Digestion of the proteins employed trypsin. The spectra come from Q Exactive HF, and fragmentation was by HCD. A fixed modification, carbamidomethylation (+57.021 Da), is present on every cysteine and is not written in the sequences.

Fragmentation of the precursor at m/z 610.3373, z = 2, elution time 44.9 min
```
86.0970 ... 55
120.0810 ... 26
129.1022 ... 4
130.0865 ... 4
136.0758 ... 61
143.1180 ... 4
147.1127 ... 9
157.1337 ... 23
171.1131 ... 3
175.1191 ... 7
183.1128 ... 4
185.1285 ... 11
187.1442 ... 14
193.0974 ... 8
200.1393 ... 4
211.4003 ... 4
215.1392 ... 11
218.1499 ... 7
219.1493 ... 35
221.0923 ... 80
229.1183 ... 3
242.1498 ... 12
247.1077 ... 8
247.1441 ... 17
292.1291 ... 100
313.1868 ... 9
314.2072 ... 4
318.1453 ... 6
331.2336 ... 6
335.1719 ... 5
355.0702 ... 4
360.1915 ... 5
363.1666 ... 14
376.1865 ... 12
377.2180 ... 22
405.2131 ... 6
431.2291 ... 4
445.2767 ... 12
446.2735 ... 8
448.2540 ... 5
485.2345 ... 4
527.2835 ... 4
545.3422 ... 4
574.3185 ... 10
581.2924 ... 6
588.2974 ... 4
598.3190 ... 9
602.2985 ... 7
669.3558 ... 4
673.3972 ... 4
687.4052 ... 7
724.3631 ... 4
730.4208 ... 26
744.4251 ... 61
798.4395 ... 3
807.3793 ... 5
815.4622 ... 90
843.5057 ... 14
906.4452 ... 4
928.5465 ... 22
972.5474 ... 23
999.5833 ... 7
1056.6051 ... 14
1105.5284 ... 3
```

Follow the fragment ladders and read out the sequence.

From precursor m/z 610.3373 and charge 2+, the neutral mass comes to 1218.660 Da.

y series from the C-terminal end, starting value H2O + H+ (19.018):
y1 147.1127: +128.0949 = K
y2 218.1499: +71.0372 = A
y3 331.2336: +113.0837 = L/I
y4 445.2767: +114.0431 = N
y5 574.3185: +129.0418 = E
y6 687.4052: +113.0867 = L/I
y7 744.4251: +57.0199 = G
y8 815.4622: +71.0371 = A
y9 928.5465: +113.0843 = L/I
y10 999.5833: +71.0368 = A
y11 1056.6051: +57.0218 = G
Remainder from the last y ion to MH+: 163.06 = Y

b ladder (N-terminus first), start = proton (1.007):
b2 221.0923: +220.0850 = perhaps G + Y (order unknown)
b3 292.1291: +71.0368 = A
b4 405.2131: +113.0840 = L/I

YGAIAGLENLAK is the matched peptide, and its calculated mass is 1218.661 Da. The masses do not tell L from I, so that choice is not read from the ladders.

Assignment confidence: confident
Assigned peaks: L/I immonium = 86.0970, y1-H2O = 129.1022, y1-NH3 = 130.0865, Y immonium = 136.0758, internal-GL-CO = 143.1180, y1 = 147.1127, internal-AI-CO = 157.1337, internal-GL = 171.1131, internal-AI = 185.1285, a2 = 193.0974, y2-H2O = 200.1393, y2 = 218.1499, b2 = 221.0923, internal-GAI = 242.1498, b3 = 292.1291, internal-GAIA = 313.1868, y3-NH3 = 314.2072, y3 = 331.2336, a4 = 377.2180, b4 = 405.2131, y4 = 445.2767, y5 = 574.3185, y6 = 687.4052, y7 = 744.4251, y8-NH3 = 798.4395, y8 = 815.4622, y9 = 928.5465, y10 = 999.5833, y11 = 1056.6051